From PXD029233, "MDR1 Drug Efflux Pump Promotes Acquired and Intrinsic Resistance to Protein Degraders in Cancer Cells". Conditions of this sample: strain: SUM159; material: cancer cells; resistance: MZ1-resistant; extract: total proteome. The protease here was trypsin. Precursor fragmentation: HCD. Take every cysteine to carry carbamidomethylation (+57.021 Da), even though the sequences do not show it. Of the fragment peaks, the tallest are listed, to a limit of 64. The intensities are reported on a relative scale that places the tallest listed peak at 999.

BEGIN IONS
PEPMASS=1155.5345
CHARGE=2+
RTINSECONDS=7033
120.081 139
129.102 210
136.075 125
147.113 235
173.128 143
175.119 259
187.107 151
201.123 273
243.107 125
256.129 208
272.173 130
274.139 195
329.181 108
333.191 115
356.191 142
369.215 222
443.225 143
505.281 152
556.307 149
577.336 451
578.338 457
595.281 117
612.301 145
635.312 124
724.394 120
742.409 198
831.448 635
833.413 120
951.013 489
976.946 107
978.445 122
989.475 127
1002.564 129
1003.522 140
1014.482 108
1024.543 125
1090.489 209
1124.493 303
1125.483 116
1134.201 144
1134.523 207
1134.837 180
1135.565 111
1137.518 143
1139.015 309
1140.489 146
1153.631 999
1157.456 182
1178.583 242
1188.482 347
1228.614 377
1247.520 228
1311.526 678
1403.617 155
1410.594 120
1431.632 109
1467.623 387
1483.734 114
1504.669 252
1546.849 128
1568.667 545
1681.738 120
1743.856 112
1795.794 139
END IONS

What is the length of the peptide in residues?
It has 21 residues.

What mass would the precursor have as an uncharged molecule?
Evaluating 2 × (m/z − 1.00728) gives 2309.054 Da.

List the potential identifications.
SVSIQNITGVGNDENM(ox)SNTWK
Assignment confidence: almost certain

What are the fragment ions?
129.102 (y1-H2O) | 147.113 (y1) | 187.107 (b2) | 256.129 (b3-H2O) | 274.139 (b3) | 329.181 (internal SIQ) | 333.191 (y2) | 356.191 (internal IQN) | 369.215 (b4-H2O) | 443.225 (internal SIQN) | 612.301 (b6-NH3) | 635.312 (y5) | 724.394 (b7-H2O) | 742.409 (b7) | 1247.520 (y11-CH4SO) | 1311.526 (y11) | 1403.617 (y13-CH4SO) | 1410.594 (y12) | 1467.623 (y13) | 1504.669 (y14-CH4SO) | 1568.667 (y14) | 1681.738 (y15) | 1795.794 (y16)

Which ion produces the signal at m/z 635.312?
Identity of m/z 635.312: y5 - the last 5 residues (SNTWK), charge 1+.